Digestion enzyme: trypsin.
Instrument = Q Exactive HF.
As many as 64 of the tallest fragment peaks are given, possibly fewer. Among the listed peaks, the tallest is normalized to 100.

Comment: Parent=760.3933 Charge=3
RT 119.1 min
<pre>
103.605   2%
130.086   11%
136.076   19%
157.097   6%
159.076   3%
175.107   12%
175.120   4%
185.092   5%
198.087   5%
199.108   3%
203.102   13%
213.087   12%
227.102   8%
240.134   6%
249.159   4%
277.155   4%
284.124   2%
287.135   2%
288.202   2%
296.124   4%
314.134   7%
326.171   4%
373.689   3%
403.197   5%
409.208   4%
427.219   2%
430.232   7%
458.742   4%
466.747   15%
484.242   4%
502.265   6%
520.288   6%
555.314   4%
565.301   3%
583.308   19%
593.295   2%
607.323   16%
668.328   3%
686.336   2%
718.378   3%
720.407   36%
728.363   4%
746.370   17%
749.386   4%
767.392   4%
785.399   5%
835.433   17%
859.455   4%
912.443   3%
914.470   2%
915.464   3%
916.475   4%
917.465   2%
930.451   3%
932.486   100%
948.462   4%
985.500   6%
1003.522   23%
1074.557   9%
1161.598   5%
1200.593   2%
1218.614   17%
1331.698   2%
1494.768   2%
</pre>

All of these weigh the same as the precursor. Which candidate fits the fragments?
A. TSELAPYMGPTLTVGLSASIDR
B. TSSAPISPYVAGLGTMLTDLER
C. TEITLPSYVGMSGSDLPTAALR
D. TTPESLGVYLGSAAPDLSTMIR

D, TTPESLGVYLGSAAPDLSTMIR. Matched fragment ions of the b and y series: 1 for A, 3 for B, 3 for C and 19 for D.

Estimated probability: 99%
Annotated peaks: y1 (175.120) | y2 (288.202) | y4 (520.288) | y5 (607.323) | y6 (720.407) | y7 (835.433) | y8 (932.486) | y8 2+ (466.747) | y9 (1003.522) | y9 2+ (502.265) | y10 (1074.557) | y11 (1161.598) | y12 (1218.614) | y13 (1331.698) | y14 (1494.768) | b2 (203.102) | b7 (686.336) | b8 (785.399) | b9 (948.462) | y8-H2O (914.470) | y8-NH3 (915.464) | y12-H2O (1200.593) | b2-H2O (185.092) | b7-H2O (668.328) | b8-H2O (767.392) | b9-H2O (930.451) | a2 (175.107) | int(GV) (157.097) | int(SA) (159.076) | int(TP) (199.108) | int(PD) (213.087) | int(PE) (227.102) | int(AAP) (240.134) | int(YL-CO) (249.159) | int(YL) (277.155) | int(APD) (284.124) | int(GSAA) (287.135) | int(PES-H2O) (296.124) | int(PES) (314.134) | int(PDL) (326.171) | int(PESL) (427.219) | int(PESLG) (484.242) | int(PESLGV) (583.308) | imm Y (136.076)